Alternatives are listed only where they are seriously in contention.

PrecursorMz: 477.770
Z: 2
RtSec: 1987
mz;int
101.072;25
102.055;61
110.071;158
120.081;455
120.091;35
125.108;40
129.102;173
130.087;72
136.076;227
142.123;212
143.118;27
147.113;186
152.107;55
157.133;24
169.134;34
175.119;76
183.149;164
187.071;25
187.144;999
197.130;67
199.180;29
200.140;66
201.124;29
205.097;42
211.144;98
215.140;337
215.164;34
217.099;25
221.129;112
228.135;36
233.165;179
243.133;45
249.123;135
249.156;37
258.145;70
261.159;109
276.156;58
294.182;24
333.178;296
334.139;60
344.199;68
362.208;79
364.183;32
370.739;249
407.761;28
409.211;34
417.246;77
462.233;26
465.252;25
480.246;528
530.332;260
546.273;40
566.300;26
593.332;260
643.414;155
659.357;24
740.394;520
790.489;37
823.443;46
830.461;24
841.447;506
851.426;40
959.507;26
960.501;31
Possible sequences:
  ITFIFGEK - 99%
Modified residues: none | Chemical formula: C47H71N9O12 | Theoretical neutral mass: 953.5222 Da | Matched intensity: 68% | Bonds covered: 7 of 7 | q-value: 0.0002 | Neutral mass: 953.525 Da | Order taken from the database: none
Peak assignments: 187.144 = a2+, 480.246 = y4+, 740.394 = y6+, 841.447 = y7+, 120.081 = Imm-F, 215.140 = b2+, 333.178 = y3+, 593.332 = y5+, 147.113 = y1+, 233.165 = internal FI-CO, 129.102 = y1-H2O+, 249.123 = internal TF, 221.129 = internal TF-CO, 261.159 = internal FI, 362.208 = b3+, 130.087 = y1-NH3+, 258.145 = y2-H2O+, 344.199 = b3-H2O+, 197.130 = b2-H2O+, 102.055 = Imm-E, 334.139 = internal FGE, 276.156 = y2+, 823.443 = y7-H2O+, 205.097 = internal FG, 462.233 = y4-H2O+, 465.252 = internal FIFG, 187.071 = internal GE

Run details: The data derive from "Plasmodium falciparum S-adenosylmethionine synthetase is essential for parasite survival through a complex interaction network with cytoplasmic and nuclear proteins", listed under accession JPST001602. Sample conditions: organism: Plasmodium falciparum; strain: NF54; extract: streptavidin pull-down of biotinylated proteins; method: nanoLC-MS/MS Orbitrap Exploris 480 DDA positive mode. enzyme=trypsin. Method used for fragmentation: HCD.